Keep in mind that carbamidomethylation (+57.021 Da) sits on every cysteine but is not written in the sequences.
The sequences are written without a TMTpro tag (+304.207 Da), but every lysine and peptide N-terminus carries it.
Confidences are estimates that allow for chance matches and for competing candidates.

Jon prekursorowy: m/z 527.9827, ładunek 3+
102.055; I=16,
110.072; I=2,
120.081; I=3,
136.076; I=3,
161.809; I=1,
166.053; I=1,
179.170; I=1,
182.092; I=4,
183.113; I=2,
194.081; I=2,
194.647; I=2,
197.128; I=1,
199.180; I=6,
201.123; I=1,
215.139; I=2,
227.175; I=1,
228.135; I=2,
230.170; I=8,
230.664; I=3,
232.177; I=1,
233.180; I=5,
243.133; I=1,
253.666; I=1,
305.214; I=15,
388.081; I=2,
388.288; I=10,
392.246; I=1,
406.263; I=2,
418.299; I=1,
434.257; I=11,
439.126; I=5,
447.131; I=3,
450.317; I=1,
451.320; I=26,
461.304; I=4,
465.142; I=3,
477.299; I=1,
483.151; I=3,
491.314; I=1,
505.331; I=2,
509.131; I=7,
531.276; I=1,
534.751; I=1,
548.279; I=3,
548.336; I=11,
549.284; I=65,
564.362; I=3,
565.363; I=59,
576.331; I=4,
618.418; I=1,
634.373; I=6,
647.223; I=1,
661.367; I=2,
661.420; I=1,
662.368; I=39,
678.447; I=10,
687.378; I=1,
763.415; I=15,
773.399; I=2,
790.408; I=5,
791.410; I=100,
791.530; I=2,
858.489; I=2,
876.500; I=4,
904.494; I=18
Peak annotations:
451.320	y1
565.363	y2
678.447	y3
791.530	y4
434.257	b1
549.284	b2
662.368	b3
791.410	b4
904.494	b5
548.336	y2-NH3
661.420	y3-NH3
531.276	b2-H2O
773.399	b4-H2O
406.263	a1
634.373	a3
763.415	a4
876.500	a5
199.180	int. LI-CO
215.139	int. LE-CO
227.175	int. LI
228.135	int. IN
243.133	int. LE
102.055	imm(E)
305.214	whole tag
Putative peptide: EDLELINK
Estimated probability: 0.99
Calculated monoisotopic mass: 1580.9271 Da | Error: -0.5 ppm | Bonds covered: 7 of 7 | From protein: Mevalonate kinase (MVK, Q03426) | Position in protein: 180-187

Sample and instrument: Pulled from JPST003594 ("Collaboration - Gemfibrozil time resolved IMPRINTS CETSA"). The sample was sourced from Homo sapiens. Sample conditions: strain: PC3; fraction: 7. Protease used: trypsin. Spectra from Q Exactive, fragmentation method HCD.